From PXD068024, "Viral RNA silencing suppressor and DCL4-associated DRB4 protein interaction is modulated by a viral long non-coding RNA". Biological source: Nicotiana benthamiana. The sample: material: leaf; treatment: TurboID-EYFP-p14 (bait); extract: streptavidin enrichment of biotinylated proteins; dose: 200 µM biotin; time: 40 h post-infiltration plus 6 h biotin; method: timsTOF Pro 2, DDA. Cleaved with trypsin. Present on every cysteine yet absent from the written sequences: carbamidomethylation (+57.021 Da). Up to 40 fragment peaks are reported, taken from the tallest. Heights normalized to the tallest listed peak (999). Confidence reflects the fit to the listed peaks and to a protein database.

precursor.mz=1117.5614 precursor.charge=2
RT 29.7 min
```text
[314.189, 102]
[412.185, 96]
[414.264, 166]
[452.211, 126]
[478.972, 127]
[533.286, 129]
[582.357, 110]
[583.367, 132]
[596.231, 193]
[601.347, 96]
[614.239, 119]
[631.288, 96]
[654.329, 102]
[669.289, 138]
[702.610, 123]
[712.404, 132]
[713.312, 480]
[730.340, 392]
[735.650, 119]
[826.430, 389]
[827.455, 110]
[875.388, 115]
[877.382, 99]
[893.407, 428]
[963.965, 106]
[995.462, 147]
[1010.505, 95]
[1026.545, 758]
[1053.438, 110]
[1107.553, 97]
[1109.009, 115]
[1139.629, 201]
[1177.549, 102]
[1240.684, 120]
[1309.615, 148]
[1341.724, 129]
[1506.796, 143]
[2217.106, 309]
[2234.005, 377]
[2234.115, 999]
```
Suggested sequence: VDTNSNVYTTITVDEPAPGLK, very high
Modifications: none; Molecular formula: C97H156N24O36; Mass error: -1.4 ppm; Explained intensity: 59%; Bonds covered: 10 of 20; Precursor neutral mass: 2233.108 Da
Identified fragments: 412.185 (b4-H2O+) | 414.264 (y4+) | 582.357 (y6+) | 614.239 (b6-NH3+) | 713.312 (b7-NH3+) | 730.340 (b7+) | 826.430 (y8+) | 875.388 (b8-H2O+) | 893.407 (b8+) | 1010.505 (y19++) | 1026.545 (y10+) | 1139.629 (y11+) | 1240.684 (y12+) | 1309.615 (b12+) | 1341.724 (y13+) | 2234.115 (parent+)